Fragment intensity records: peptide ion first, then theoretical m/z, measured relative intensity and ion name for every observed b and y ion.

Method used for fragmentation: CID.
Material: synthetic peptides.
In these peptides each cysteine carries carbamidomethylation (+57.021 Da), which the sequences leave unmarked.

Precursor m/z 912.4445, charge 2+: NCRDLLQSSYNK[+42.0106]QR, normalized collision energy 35
275.0808 | 20 <b2>
303.1775 | 50 <y2>
431.1820 | 70 <b3>
473.2831 | 100 <y3>
494.2375 | 30 <b8^2>
546.2089 | 539 <b4>
583.3016 | 20 <y9^2>
587.3260 | 180 <y4>
639.8437 | 10 <y10^2>
659.2930 | 100 <b5>
676.3066 | 20 <b11^2>
697.3572 | 20 <y11^2>
750.3893 | 190 <y5>
761.3594 | 60 <b12^2>
772.3770 | 280 <b6>
775.4077 | 190 <y12^2>
825.3887 | 10 <b13^2>
837.4213 | 400 <y6>
855.4230 | 260 <y13^2>
900.4356 | 270 <b7>
924.4534 | 450 <y7>
987.4677 | 150 <b8>
1052.5120 | 460 <y8>
1074.4996 | 100 <b9>
1165.5961 | 360 <y9>
1237.5630 | 180 <b10>
1278.6801 | 999 <y10>
1351.6060 | 150 <b11>
1393.7070 | 290 <y11>
1521.7114 | 80 <b12>
1649.7700 | 320 <b13>

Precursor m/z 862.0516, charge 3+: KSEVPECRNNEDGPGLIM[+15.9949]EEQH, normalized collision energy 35
284.1353 | 10 <y2>
345.1768 | 10 <b3>
413.1779 | 20 <y3>
444.2453 | 80 <b4>
535.2527 | 30 <y9^2>
542.2205 | 30 <y4>
563.7635 | 20 <y10^2>
607.7828 | 20 <b10^2>
670.3406 | 60 <b6>
672.3041 | 90 <b11^2>
689.2559 | 100 <y5>
729.8175 | 999 <b12^2>
758.3282 | 60 <b13^2>
802.3400 | 90 <y6>
806.8546 | 10 <b14^2>
830.3713 | 20 <b7>
835.3654 | 160 <b15^2>
877.8918 | 30 <y15^2>
891.9074 | 150 <b16^2>
915.4241 | 20 <y7>
948.4495 | 200 <b17^2>
957.9071 | 140 <y16^2>
972.4455 | 50 <y8>
1021.9672 | 80 <b18^2>
1069.4983 | 80 <y9>
1070.9547 | 859 <y18^2>
1086.4884 | 80 <b19^2>
1120.4890 | 140 <y19^2>
1126.5198 | 519 <y10>
1151.0098 | 220 <b20^2>
1185.0103 | 90 <y20^2>
1215.0391 | 430 <b21^2>
1228.5262 | 450 <y21^2>
1241.5466 | 40 <y11>
1458.6278 | 50 <b12>

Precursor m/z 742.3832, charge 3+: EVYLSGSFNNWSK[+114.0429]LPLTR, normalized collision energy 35
229.1183 | 30 <b2>
243.6554 | 10 <y4^2>
389.2507 | 10 <y3>
392.1816 | 70 <b3>
421.2664 | 50 <y6^2>
464.7823 | 80 <y7^2>
486.3035 | 639 <y4>
505.2657 | 60 <b4>
557.8220 | 70 <y8^2>
592.2977 | 60 <b5>
599.3875 | 160 <y5>
614.8435 | 40 <y9^2>
649.3192 | 20 <b6>
671.8649 | 140 <y10^2>
788.9152 | 170 <y12^2>
813.8810 | 30 <b13^2>
817.4259 | 629 <y13^2>
841.5254 | 30 <y6>
860.9419 | 999 <y14^2>
870.4230 | 30 <b14^2>
883.4196 | 20 <b8>
917.4839 | 200 <y15^2>
928.5574 | 60 <y7>
997.4625 | 10 <b9>
999.0156 | 320 <y16^2>
1048.5498 | 10 <y17^2>
1111.5055 | 10 <b10>
1114.6367 | 10 <y8>
1297.5848 | 10 <b11>

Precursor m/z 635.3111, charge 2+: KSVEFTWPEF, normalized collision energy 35
295.1288 | 40 <y2>
296.1605 | 30 <b5^2>
315.2027 | 20 <b3>
392.1816 | 749 <y3>
444.2453 | 80 <b4>
488.2504 | 140 <b8^2>
552.7717 | 839 <b9^2>
578.2609 | 220 <y4>
591.3137 | 280 <b5>
679.3086 | 100 <y5>
692.3614 | 180 <b6>
826.3770 | 60 <y6>
878.4407 | 999 <b7>
955.4196 | 40 <y7>
975.4935 | 110 <b8>
1104.5360 | 300 <b9>

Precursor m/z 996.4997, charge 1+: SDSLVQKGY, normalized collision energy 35
290.0983 | 20 <b3>
367.1976 | 310 <y3>
403.1823 | 100 <b4>
495.2562 | 350 <y4>
502.2508 | 310 <b5>
594.3246 | 190 <y5>
630.3093 | 320 <b6>
707.4086 | 40 <y6>
758.4043 | 220 <b7>
794.4407 | 999 <y7>
815.4258 | 769 <b8>
909.4677 | 10 <y8>

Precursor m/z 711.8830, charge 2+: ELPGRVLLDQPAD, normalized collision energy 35
205.0819 | 10 <y2>
243.1339 | 10 <b2>
302.1347 | 500 <y3>
397.2082 | 20 <b4>
430.1932 | 150 <y4>
497.2900 | 10 <b9^2>
542.2933 | 10 <y10^2>
545.2202 | 140 <y5>
553.3093 | 40 <b5>
561.3193 | 60 <b10^2>
590.8196 | 999 <y11^2>
609.8457 | 90 <b11^2>
645.3643 | 420 <b12^2>
647.3617 | 30 <y12^2>
652.3777 | 80 <b6>
658.3043 | 290 <y6>
765.4617 | 290 <b7>
771.3883 | 90 <y7>
870.4567 | 30 <y8>
878.5458 | 360 <b8>
993.5728 | 300 <b9>
1083.5793 | 10 <y10>
1121.6313 | 699 <b10>
1180.6321 | 110 <y11>
1218.6841 | 10 <b11>

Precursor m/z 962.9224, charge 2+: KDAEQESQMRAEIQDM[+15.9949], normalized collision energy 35
444.2089 | 42 <b4>
572.2675 | 42 <b5>
701.3101 | 166 <b6>
702.3146 | 83 <b12^2>
758.8566 | 83 <b13^2>
788.3421 | 42 <b7>
822.8859 | 208 <b14^2>
878.4036 | 83 <y7>
880.3994 | 999 <b15^2>
898.8749 | 291 <y15^2>
916.4007 | 125 <b8>
1009.4442 | 125 <y8>
1137.5027 | 42 <y9>
1203.5422 | 42 <b10>
1224.5348 | 250 <y10>
1274.5793 | 42 <b11>
1353.5773 | 83 <y11>
1403.6219 | 125 <b12>
1481.6359 | 83 <y12>
1516.7061 | 125 <b13>
1681.7156 | 83 <y14>
1796.7426 | 42 <y15>

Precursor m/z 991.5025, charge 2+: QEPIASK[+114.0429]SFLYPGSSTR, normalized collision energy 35
363.1987 | 10 <y3>
450.2307 | 20 <y4>
507.2521 | 20 <y5>
539.2824 | 10 <b5>
604.3049 | 999 <y6>
678.8489 | 10 <y11^2>
722.3650 | 40 <y12^2>
757.8835 | 70 <y13^2>
767.3682 | 440 <y7>
853.9229 | 30 <b15^2>
862.9520 | 450 <y15^2>
868.4523 | 20 <b7>
880.4523 | 110 <y8>
927.4733 | 10 <y16^2>
955.4843 | 20 <b8>
1027.5208 | 80 <y9>
1102.5527 | 20 <b9>
1114.5527 | 170 <y10>
1215.6368 | 70 <b10>
1356.6907 | 50 <y11>
1378.7002 | 160 <b11>
1443.7227 | 80 <y12>
1514.7598 | 50 <y13>
1724.8966 | 20 <y15>

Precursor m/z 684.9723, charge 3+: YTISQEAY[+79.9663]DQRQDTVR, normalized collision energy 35
265.1183 | 60 <b2>
375.2350 | 30 <y3>
451.7438 | 170 <y7^2>
465.2344 | 20 <b4>
509.2572 | 40 <y8^2>
593.2930 | 20 <b5>
618.3206 | 20 <y5>
630.7721 | 110 <y9^2>
666.2906 | 230 <y10^2>
718.2981 | 10 <b11^2>
722.3356 | 190 <b6>
730.8119 | 150 <y11^2>
794.8412 | 80 <y12^2>
838.3572 | 999 <y13^2>
839.8409 | 30 <b13^2>
894.8992 | 889 <y14^2>
902.4802 | 10 <y7>
945.4231 | 110 <y15^2>
1151.4293 | 40 <b9>